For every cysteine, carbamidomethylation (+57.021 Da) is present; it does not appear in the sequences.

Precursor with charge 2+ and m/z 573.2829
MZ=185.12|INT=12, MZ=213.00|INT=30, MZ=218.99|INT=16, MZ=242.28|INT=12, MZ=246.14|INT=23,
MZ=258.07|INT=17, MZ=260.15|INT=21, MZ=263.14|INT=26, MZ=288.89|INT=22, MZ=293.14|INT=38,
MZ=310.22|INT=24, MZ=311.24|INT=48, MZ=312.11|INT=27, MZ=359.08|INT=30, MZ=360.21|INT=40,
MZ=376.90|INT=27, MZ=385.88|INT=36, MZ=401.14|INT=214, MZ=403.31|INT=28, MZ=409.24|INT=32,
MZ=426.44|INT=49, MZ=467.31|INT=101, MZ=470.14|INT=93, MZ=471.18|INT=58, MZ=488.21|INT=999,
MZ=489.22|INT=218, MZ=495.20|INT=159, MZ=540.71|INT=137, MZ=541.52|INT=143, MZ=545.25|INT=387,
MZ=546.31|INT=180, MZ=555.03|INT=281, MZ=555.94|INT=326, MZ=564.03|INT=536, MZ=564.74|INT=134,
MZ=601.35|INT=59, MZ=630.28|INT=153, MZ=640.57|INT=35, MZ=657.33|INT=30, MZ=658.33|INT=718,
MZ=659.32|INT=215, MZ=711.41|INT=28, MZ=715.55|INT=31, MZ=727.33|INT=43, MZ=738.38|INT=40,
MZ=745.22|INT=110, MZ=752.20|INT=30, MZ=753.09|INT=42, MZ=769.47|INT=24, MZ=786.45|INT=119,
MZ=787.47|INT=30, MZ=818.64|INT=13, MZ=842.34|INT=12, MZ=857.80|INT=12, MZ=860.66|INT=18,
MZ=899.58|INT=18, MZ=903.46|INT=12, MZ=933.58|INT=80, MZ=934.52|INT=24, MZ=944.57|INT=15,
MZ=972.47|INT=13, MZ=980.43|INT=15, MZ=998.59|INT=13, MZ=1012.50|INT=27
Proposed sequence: [Delta:H(2)C(2)]-ADFQGISPER
Estimated confidence: 90%
Mass error: -0.0 ppm
Explained intensity: 62%
Cleavages seen: 5 of 9
Protein match: Dolichyl-diphosphooligosaccharide--protein glycosyltransferase subunit DAD1 (DAD1, P61803)
Observed mass: 1144.551 Da
Residues whose order the peaks leave open: A1-D2, I6-S7, P8-R10
Peaks accounted for: 185.12 = a(2), 213.00 = b(2), 360.21 = b(3), 401.14 = y(3), 467.31 = y(8) 2+, 470.14 = b(4)-H2O or y(4)-H2O, 488.21 = y(4) or b(4), 545.25 = b(5), 546.31 = b(5) isotope, 564.03 = precursor-H2O 2+, 601.35 = y(5), 658.33 = y(6), 659.32 = y(6) isotope, 727.33 = b(7)-H2O, 745.22 = b(7), 769.47 = y(7)-NH3, 786.45 = y(7), 787.47 = y(7) isotope, 933.58 = y(8), 934.52 = y(8) isotope

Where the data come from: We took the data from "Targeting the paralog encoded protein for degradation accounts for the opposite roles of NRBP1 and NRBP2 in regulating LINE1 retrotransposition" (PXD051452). Sample: Homo sapiens. The sample: strain: MCF-7; material: cells; extract: immunoprecipitate, in-gel trypsin digest. For digestion, trypsin was used. Expect fragment mass errors of up to 0.5 m/z.